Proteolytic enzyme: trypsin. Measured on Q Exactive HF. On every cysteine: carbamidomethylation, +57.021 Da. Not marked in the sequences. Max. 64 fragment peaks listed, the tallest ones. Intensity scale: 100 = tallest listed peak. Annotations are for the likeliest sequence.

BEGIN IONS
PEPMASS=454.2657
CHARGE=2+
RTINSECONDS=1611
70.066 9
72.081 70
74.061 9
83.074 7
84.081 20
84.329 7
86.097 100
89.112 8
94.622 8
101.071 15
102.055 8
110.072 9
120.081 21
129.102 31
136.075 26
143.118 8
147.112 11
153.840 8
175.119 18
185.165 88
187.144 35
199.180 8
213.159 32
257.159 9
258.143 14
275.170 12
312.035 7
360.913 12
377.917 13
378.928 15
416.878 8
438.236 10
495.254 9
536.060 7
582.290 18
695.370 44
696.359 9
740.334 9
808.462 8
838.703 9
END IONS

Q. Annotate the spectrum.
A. 72.081: V immonium, 84.081: K-NH3 immonium, 86.097: L/I immonium, 101.071: Q immonium, 129.102: y1-H2O, 136.075: Y immonium, 147.112: y1, 185.165: a2, 213.159: b2, 257.159: y2-H2O, 258.143: y2-NH3, 275.170: y2, 438.236: y3, 495.254: y4, 582.290: y5, 695.370: y6, 808.462: y7

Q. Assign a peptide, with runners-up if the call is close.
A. VLLSGYQK
Confidence: high, 99%

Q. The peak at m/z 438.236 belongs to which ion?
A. The signal at m/z 438.236 corresponds to y3, namely the last 3 residues (YQK), charge 1+.

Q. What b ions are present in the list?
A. b2.

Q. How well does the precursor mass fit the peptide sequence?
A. Since the calculated m/z is 454.2660, the error works out to -0.7 ppm.